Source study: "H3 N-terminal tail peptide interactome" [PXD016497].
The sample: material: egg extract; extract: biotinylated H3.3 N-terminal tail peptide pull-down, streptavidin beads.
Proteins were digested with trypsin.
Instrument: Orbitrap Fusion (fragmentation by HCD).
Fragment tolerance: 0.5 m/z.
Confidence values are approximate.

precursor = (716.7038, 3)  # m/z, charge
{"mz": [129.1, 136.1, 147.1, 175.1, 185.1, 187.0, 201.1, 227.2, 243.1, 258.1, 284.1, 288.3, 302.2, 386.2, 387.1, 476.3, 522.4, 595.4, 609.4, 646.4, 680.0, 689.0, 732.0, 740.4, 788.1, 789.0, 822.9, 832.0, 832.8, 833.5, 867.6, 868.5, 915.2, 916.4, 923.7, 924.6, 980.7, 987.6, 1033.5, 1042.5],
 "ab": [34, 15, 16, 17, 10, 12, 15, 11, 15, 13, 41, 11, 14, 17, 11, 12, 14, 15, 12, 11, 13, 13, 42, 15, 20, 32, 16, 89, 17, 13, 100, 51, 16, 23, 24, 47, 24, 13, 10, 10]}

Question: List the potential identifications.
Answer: STLLASLSTMEQDTRPELR (99%)

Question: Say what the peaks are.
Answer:
175.1 y1
284.1 b3-H2O
288.3 y2
302.2 b3
386.2 y6²⁺
732.0 y12²⁺
832.0 y14²⁺
867.6 y15²⁺
915.2 y16-H2O²⁺
980.7 y17²⁺
987.6 b18²⁺ or b10-H2O